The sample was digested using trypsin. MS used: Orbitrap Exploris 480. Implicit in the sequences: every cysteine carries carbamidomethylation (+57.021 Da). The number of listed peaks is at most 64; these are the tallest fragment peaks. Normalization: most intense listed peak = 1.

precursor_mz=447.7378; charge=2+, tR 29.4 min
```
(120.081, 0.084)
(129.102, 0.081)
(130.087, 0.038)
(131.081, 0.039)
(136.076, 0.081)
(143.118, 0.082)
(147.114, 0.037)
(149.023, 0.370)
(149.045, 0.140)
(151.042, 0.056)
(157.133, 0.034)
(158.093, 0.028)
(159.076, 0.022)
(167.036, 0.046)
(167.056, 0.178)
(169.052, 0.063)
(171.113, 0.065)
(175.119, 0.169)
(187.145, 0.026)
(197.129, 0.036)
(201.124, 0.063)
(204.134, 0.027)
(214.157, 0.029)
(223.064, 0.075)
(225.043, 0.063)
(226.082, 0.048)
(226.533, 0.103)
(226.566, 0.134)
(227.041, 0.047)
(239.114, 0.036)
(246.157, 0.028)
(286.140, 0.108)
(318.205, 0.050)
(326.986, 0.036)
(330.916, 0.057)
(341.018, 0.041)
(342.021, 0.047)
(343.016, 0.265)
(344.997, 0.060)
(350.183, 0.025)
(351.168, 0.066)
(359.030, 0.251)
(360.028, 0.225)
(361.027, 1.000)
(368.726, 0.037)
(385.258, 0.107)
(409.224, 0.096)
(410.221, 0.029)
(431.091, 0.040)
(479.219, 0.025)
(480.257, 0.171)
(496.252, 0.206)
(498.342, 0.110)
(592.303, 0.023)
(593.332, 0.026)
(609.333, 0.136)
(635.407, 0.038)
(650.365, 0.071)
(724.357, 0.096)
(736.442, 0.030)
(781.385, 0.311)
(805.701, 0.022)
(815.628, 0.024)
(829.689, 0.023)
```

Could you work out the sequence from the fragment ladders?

Neutral mass 893.461 Da (precursor m/z 447.7378, 2+).

y series from the C-terminal end, starting value H2O + H+ (19.018):
y1 175.119: +156.101 = R
y2 246.157: +71.038 = A
y3 409.224: +163.067 = Y
y4 496.252: +87.028 = S
y5 609.333: +113.081 = L/I
y6 724.357: +115.024 = D
y7 781.385: +57.028 = G
MH+ minus the last y ion: 113.08 = L/I

b fragments, read from the N-terminus, starting with one proton (1.007):
b2 171.113: +170.106 = tentatively A + V, or G + L/I, order unknown
b3 286.140: +115.027 = D

The peptide in the match is LGDISYAR, at 893.461 Da by calculation. The ladders do not distinguish L from I.

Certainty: firm, 99%
Fragment annotation: imm(Y) = 136.08, a2 = 143.12, y1-NH3 = 158.09, b2 = 171.11, y1 = 175.12, y2 = 246.16, b3 = 286.14, y3 = 409.22, y4-NH3 = 479.22, y4 = 496.25, y5-NH3 = 592.30, y5 = 609.33, y6 = 724.36, y7 = 781.39